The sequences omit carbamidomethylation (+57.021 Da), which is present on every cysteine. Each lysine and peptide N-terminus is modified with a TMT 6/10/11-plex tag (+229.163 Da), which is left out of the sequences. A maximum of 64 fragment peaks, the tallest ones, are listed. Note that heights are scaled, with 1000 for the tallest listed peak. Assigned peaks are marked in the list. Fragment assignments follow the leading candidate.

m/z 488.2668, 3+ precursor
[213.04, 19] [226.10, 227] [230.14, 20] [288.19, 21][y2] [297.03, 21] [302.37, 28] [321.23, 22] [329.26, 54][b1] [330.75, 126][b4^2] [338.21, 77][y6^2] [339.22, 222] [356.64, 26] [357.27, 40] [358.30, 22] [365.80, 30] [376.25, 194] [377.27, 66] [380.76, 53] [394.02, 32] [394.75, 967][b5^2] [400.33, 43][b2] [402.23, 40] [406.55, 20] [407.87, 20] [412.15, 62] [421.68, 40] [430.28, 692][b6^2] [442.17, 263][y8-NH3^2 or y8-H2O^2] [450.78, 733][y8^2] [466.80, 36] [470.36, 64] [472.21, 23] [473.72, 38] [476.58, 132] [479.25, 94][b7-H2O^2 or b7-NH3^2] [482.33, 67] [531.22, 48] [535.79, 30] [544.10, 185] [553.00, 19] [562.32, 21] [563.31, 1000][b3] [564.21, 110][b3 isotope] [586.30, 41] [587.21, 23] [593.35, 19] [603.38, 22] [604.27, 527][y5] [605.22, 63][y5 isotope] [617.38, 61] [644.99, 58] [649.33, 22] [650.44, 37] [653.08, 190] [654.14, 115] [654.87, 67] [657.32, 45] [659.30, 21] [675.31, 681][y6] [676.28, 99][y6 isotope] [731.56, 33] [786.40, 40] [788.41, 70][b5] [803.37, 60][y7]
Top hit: VAYPQADSNLR [99%]
Mods: only the fixed ones; Theoretical neutral mass: 1461.7779 Da; Precursor error: +0.5 ppm; Cleavages seen: 7 of 10; Source protein: Nuclear pore complex protein Nup133 (NUP133, Q8WUM0); Taxon: Homo sapiens; Neutral mass: 1461.779 Da

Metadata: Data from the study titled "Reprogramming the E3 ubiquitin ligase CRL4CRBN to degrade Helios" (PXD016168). The specimen is from Homo sapiens. Recorded for this sample: run type: fraction series; strain: Jurkat; material: cells; health: T-cell acute lymphoblastic leukemia cell line; time: 4 hours; tmt channels: vehicle (DMSO) x3, ALV1 1 µM, ALV2 1 µM; fraction: 6. Enzymatic digestion was performed using trypsin. MS instrument: Orbitrap Fusion Lumos | fragmentation: CID. Fragments were measured at unit resolution, so match them within 0.5 m/z.